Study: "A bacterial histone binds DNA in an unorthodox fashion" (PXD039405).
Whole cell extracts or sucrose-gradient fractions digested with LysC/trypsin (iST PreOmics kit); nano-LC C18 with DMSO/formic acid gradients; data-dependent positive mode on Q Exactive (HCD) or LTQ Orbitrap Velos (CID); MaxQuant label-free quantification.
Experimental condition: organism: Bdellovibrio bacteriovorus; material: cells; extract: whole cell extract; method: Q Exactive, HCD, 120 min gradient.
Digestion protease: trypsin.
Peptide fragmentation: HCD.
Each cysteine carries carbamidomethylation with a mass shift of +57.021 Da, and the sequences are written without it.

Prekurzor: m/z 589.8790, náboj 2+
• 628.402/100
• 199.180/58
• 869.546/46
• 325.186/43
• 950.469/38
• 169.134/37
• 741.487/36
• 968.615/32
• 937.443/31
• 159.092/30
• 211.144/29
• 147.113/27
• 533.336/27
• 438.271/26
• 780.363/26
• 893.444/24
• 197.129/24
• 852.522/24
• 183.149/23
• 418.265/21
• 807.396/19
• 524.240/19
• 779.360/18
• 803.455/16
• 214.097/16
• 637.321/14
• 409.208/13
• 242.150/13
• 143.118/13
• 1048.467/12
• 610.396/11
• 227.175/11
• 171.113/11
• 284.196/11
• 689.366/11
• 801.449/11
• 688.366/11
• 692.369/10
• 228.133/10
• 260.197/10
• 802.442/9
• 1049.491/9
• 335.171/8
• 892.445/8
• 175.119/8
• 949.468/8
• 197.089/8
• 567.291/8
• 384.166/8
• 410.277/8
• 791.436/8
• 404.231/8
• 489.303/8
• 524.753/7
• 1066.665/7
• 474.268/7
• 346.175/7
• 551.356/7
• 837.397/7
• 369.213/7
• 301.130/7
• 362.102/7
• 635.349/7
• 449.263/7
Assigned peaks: y1 (147.113); a2 (183.149); b2 (211.144); y2 (260.197); internal PVQ (325.186); internal PLGT (369.213); a4 (410.277); y4 (418.265); b4 (438.271); y10(2+) (533.336); b5 (551.356); y6-H2O (610.396); y6 (628.402); y7 (741.487); y8-NH3 (852.522); y8 (869.546); y9 (968.615)
Possible peptides:
1. LPVQIPLGTLK (99%)
PTMs: none; Theoretical neutral mass: 1177.7434 Da; Share of listed intensity explained: 42%; Bonds covered: 8 of 10; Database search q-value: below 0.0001; Protein match: 2-succinyl-5-enolpyruvyl-6-hydroxy-3-cyclohexene-1-carboxylate synthase (menD, Q6MHQ6); Organism: Bdellovibrio bacteriovorus; Observed mass: 1177.743 Da; Order not fixed by the main ion series: P6-L7, G8-T9